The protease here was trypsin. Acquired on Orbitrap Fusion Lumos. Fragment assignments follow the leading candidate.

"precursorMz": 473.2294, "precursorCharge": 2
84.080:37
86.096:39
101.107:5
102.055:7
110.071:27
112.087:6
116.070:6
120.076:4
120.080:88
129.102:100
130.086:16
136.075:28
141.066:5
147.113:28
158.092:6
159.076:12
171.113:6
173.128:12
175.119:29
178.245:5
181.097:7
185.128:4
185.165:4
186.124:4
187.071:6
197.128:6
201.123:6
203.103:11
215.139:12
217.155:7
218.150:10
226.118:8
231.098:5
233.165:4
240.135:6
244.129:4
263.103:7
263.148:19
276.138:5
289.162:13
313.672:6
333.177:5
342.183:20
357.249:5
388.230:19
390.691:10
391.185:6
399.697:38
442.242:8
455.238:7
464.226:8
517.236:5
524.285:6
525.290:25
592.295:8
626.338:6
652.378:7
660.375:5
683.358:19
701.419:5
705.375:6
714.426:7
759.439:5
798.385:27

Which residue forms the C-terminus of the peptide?
Residue: arginine (R).

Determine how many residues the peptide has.
8 amino acid residues.

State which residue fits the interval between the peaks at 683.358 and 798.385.
Between the peaks lies a gap of 115.027, matching aspartate (D), for which the residue mass is 115.027.

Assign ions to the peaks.
175.119 = y1, 289.162 = y2, 388.230 = y3, 525.290 = y4, 263.148 = y4++, 626.338 = y5, 313.672 = y5++, 683.358 = y6, 342.183 = y6++, 798.385 = y7, 399.697 = y7++, 263.103 = b2, 158.092 = y1-NH3, 333.177 = y6-H2O++, 390.691 = y7-H2O++, 391.185 = y7-NH3++, 464.226 = prec-H2O++, 141.066 = internal GT-H2O, 159.076 = internal GT, 110.071 = immonium H, 112.087 = immonium R-NH3, 120.080 = immonium F

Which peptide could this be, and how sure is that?
FDGTHVNR
Confidence: very high, 99%

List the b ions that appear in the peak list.
b2.